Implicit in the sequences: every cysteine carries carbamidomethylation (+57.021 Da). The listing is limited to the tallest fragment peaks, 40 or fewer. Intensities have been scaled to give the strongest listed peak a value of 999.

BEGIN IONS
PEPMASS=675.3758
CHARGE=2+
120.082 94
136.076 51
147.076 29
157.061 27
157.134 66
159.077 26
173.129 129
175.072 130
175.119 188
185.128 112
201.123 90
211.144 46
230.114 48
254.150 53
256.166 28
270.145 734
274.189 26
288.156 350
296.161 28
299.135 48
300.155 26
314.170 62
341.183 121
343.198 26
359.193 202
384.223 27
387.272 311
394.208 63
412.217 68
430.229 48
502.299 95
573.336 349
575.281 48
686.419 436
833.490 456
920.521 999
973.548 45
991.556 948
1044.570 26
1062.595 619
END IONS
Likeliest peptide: SSLAASFIADLVR
Match probability: 0.99
Modified residues: none
Calculated mass: 1348.7351 Da
Explained intensity: 94%
Bonds covered: 11 of 12
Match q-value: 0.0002
Precursor neutral mass: 1348.737 Da
Residues the ladder does not order: none
Labelled peaks: y1 = 175.119, y2 = 274.189, y3 = 387.272, y4 = 502.299, y5 = 573.336, y6 = 686.419, y7 = 833.490, y8 = 920.521, y9 = 991.556, y10 = 1062.595, b2 = 175.072, b3 = 288.156, b4 = 359.193, b5 = 430.229, y9-H2O = 973.548, b2-H2O = 157.061, b3-H2O = 270.145, b4-H2O = 341.183, b5-H2O = 412.217, a2 = 147.076, internal LA-CO = 157.134, internal AS = 159.077, internal SL-CO = 173.129, internal LA = 185.128, internal SL = 201.123, internal AAS = 230.114, internal LAA = 256.166, internal IAD = 300.155, internal SLAA = 343.198, immonium F = 120.082

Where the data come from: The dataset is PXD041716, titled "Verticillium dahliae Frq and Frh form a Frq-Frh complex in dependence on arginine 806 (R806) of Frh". In terms of species, the sample is from Verticillium dahliae JR2. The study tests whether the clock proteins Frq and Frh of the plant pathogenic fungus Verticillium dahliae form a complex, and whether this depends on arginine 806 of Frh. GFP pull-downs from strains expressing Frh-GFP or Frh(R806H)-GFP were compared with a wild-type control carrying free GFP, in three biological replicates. Recorded for this sample: strain: JR2; material: mycelium; medium: simulated xylem medium; time: 2 days; extract: GFP pull-down eluate. Digested with trypsin. Data acquired on Q Exactive HF. Fragments with a clear isotope pattern were recalculated as singly charged ions.